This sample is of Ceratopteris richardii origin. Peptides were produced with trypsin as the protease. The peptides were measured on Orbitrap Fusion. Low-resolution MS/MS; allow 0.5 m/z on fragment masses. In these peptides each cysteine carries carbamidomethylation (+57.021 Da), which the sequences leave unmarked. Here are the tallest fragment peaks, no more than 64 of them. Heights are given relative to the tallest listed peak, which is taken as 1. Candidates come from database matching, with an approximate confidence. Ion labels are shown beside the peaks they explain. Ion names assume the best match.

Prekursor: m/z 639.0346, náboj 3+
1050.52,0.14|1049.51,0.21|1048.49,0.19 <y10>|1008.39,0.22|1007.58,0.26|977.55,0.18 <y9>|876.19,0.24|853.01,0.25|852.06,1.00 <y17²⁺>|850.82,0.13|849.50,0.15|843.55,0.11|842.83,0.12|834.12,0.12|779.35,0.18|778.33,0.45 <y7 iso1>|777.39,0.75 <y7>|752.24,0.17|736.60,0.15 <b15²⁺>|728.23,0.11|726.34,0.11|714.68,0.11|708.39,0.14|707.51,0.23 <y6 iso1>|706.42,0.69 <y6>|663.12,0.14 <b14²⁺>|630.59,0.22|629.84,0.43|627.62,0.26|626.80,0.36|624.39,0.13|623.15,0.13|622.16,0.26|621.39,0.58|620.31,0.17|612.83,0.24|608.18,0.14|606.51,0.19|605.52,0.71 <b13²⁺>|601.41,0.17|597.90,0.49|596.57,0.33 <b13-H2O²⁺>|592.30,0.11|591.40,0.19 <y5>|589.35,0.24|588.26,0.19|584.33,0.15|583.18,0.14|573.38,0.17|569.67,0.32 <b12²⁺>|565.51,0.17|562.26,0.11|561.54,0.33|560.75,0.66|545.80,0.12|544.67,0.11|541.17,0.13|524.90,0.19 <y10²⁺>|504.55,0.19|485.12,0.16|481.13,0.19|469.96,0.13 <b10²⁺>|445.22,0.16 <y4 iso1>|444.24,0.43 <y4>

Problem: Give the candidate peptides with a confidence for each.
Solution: VLSIANVGLASLADFPSLK (very strong, 99%)

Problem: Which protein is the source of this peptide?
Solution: Acidic leucine-rich nuclear phosphoprotein 32-related protein (KP509_29G071100, A0A8T2R7V8), residues 52 to 70.